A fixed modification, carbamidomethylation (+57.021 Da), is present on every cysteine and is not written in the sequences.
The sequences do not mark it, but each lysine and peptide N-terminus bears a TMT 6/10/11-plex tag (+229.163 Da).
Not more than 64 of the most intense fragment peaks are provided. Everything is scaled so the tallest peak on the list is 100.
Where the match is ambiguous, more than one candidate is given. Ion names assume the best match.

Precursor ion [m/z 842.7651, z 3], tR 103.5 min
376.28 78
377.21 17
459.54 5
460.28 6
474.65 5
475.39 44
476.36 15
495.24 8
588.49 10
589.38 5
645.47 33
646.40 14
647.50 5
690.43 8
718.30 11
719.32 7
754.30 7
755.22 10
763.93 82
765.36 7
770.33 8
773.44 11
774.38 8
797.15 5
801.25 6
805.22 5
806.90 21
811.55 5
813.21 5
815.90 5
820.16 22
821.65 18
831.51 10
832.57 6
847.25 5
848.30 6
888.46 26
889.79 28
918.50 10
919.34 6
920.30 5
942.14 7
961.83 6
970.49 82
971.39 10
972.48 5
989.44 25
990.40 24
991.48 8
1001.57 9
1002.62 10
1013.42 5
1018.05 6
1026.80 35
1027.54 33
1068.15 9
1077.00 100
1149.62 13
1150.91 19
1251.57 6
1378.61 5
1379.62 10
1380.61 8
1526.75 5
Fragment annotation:
- y1, 376.28
- y2, 475.39
- y3, 588.49
- y4, 645.47
- y5, 773.44
- y6, 888.46
- y7, 1001.57
- y12²⁺, 805.22
- b5, 718.30
- b6, 847.25
- b7, 918.50
- b8, 989.44
- b9, 1149.62
- b11, 1378.61
- b13²⁺, 820.16
- y13-H2O²⁺, 831.51
- b12-H2O²⁺, 754.30
- y17²⁺ or b17²⁺, 1026.80
- y1 13C, 377.21
- y2 13C, 476.36
- y3 13C, 589.38
- y4 13C, 646.40
- b7 13C, 919.34
Peptide: NMSGVEAACTQM[+15.9949]IDQGLVK
Match probability: 99%
Next best: none found
Mods: oxidation on M12; Molecular formula: C99[13C]8H182N26[15N]2O35S3; Monoisotopic mass: 2525.2694 Da; Matched intensity: 40%; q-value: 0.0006; Source protein: V-type proton ATPase subunit H (PAPYR_4911, A0ABQ8UIR4); Neutral mass: 2525.273 Da; Order taken from the database: N1-V5, T10-Q11

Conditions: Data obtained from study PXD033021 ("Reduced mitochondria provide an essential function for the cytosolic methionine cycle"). organism=Paratrimastix pyriformis. Sample details: material: cells; tmt channels: differential centrifugation subcellular fractions (LOPIT). The proteins were cleaved with trypsin. The fragmentation method was CID, and the measurements were made on Orbitrap Fusion. Low-resolution MS/MS; allow 0.5 m/z on fragment masses.